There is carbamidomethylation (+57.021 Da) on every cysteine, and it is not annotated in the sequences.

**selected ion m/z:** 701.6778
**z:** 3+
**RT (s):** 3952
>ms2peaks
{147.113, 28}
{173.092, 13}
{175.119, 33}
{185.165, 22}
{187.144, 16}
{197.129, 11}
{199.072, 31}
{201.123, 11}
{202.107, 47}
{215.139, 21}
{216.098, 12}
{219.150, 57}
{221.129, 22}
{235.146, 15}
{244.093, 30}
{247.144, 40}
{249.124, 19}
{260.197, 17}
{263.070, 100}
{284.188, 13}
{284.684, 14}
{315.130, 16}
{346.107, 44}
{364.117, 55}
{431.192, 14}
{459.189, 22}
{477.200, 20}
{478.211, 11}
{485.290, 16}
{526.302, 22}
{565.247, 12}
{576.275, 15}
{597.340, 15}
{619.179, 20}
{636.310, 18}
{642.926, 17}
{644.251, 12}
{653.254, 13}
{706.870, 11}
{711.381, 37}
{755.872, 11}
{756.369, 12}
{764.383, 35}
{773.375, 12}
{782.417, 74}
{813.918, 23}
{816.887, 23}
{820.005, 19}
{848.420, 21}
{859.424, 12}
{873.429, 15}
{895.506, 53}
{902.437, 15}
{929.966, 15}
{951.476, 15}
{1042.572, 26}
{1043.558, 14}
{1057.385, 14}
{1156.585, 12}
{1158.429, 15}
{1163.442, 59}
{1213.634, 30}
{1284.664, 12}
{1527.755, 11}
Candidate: M(+15.99)DTLVN(+0.98)GAAGNFLANAHELK
Reliability: almost certain
Elemental formula: C90H143N25O31S
Mass error: +0.6 ppm
Backbone bonds with an ion: 15 of 19
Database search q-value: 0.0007
Organism: Ectocarpus siliculosus
Precursor neutral mass: 2102.012 Da
Explained peaks: b2+ at 263.070, y7+ at 782.417, b3+ at 364.117, y8+ at 895.506, b3-H2O+ at 346.107, y6+ at 711.381, y15++ at 764.383, b2-CH4SO+ at 199.072, y11+ at 1213.634, internal-N(+0.98)GA at 244.093, y1+ at 147.113, y9+ at 1042.572, y16++ at 813.918, b4-H2O+ at 459.189, y4+ at 526.302, internal-TL at 215.139, b4+ at 477.200, y2+ at 260.197, internal-N(+0.98)GAA at 315.130, internal-TL-CO at 187.144, y5+ at 597.340, b5+ at 576.275, y12+ at 1284.664, y15-NH3++ 13C at 756.369, y14++ at 706.870, internal-TL-H2O at 197.129, y15-NH3++ at 755.872, y15+ at 1527.755

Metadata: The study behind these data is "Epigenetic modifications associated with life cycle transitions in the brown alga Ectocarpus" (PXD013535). Species of origin: Ectocarpus siliculosus. Sample details: strain: Ec32; material: histones from isolated nuclei; extract: acid-extracted histones, SDS-PAGE gel band, protease digest. Digested with trypsin. Recorded with HCD fragmentation (instrument: Q Exactive HF-X).